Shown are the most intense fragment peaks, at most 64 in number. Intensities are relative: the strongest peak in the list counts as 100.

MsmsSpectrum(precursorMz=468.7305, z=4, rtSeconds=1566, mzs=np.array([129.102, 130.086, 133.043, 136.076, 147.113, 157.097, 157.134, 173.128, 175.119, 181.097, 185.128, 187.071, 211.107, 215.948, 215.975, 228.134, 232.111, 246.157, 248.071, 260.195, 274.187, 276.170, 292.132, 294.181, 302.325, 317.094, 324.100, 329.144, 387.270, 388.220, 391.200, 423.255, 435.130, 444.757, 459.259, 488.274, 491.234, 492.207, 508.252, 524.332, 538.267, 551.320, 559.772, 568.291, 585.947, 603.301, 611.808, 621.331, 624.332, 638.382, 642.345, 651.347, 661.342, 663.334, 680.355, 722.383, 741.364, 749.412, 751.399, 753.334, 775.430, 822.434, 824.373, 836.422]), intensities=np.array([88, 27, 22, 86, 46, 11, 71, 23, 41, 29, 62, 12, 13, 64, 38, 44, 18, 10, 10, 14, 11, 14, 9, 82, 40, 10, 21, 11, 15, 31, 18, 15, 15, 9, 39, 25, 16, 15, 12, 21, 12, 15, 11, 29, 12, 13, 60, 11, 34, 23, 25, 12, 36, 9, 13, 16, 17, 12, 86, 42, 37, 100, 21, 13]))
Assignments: 175.119 = y1, 274.187 = y2, 387.270 = y3, 524.332 = y4, 638.382 = y5, 775.430 = y6, 388.220 = y6++, 444.757 = y7++, 488.274 = y8++, 568.291 = y9++, 611.808 = y10++, 661.342 = y11++, 741.364 = y12++, 228.134 = b2, 391.200 = b3, 559.772 = y9-NH3++, 603.301 = y10-NH3++, 211.107 = b2-NH3, 133.043 = C(cam) immonium, 136.076 = Y immonium
Peptide matches:
1. VQYC[Carbamidomethyl]VSC[Carbamidomethyl]SIHNHIVR [confident]
Chemical formula: C79H126N26O23S2
Backbone bonds with an ion: 13 of 14
Precursor neutral mass: 1870.893 Da
Order taken from the database: V1-Q2

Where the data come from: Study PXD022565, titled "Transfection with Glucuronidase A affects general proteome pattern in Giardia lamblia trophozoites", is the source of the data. Taxon: Giardia duodenalis assemblage B. Sample conditions: strain: WBC6; material: trophozoites; genotype: wild type (untransfected); medium: modified TYI-S-33. For digestion, trypsin was used. Peptides were fragmented with HCD and the spectra were recorded on Q Exactive HF.